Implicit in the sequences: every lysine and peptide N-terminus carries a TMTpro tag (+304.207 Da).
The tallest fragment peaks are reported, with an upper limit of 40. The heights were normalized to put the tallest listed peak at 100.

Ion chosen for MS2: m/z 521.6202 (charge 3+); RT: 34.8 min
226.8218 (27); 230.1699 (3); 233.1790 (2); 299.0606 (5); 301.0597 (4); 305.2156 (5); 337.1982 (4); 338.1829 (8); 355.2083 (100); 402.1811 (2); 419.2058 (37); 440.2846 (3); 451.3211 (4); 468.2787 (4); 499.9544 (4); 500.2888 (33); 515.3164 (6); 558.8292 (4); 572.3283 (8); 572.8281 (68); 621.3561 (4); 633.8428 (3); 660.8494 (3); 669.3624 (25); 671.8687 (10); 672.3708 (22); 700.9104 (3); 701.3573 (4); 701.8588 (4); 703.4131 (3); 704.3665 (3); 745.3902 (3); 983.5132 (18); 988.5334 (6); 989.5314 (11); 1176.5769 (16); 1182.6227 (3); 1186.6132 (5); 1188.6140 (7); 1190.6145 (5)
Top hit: YKEDPM[+15.9949]R 0.90
Elemental formula: C56[13C]14H113N13[15N]4O20S
Calculated monoisotopic mass: 1561.8420 Da
Cleavages seen: 4 of 6
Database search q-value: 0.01
Species: Bdellovibrio bacteriovorus
Neutral mass: 1561.839 Da
Stretches of unproven order: K2-E3, M6-R7
Identified fragments: 305.2156 (whole tag), 355.2083 (y3-CH4SO), 402.1811 (y3-NH3), 419.2058 (y3), 440.2846 (a1), 468.2787 (b1), 500.2888 (parent-CH4SO+++), 515.3164 (b3++), 572.8281 (b4++), 621.3561 (b5++)

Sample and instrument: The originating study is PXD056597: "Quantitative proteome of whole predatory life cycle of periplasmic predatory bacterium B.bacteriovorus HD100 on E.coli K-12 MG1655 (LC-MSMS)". Origin (species): Bdellovibrio bacteriovorus HD100. Recorded for this sample: strain: HD100 and K-12 MG1655; material: cell pellet; genotype: wild type; medium: Ca/HEPES buffer. The protease here was trypsin. The data come from Orbitrap Fusion Lumos.